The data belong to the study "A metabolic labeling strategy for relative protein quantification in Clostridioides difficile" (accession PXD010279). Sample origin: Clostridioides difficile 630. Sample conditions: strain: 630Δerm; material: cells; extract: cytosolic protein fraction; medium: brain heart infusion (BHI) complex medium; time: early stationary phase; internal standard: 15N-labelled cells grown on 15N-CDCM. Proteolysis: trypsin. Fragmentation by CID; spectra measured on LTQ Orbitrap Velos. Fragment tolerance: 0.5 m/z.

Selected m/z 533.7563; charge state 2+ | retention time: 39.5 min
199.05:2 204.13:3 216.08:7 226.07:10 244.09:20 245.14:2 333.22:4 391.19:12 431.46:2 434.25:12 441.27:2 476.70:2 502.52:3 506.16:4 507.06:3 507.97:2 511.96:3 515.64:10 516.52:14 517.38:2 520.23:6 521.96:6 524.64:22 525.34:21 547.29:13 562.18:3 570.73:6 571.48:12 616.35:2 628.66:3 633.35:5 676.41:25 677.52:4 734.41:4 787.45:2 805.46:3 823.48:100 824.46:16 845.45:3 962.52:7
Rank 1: NEFELTEGK [0.99]
Modifications: none | Calculated mass: 1065.4979 Da | Intensity explained: 71% | Cleavages seen: 7 of 8 | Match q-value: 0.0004 | Protein's organism: Clostridioides difficile | Order not fixed by the main ion series: G8-K9
What each peak is:
mz,ion
204.13,y(2)
216.08,a(2)
226.07,b(2)-H2O
244.09,b(2)
333.22,y(3)
391.19,b(3)
434.25,y(4)
476.70,y(8)^2
520.23,b(4)
524.64,parent-H2O^2
547.29,y(5)
616.35,b(5)-NH3
633.35,b(5)
676.41,y(6)
677.52,y(6) iso1
734.41,b(6)
805.46,y(7)-H2O
823.48,y(7)
824.46,y(7) iso1
845.45,b(7)-H2O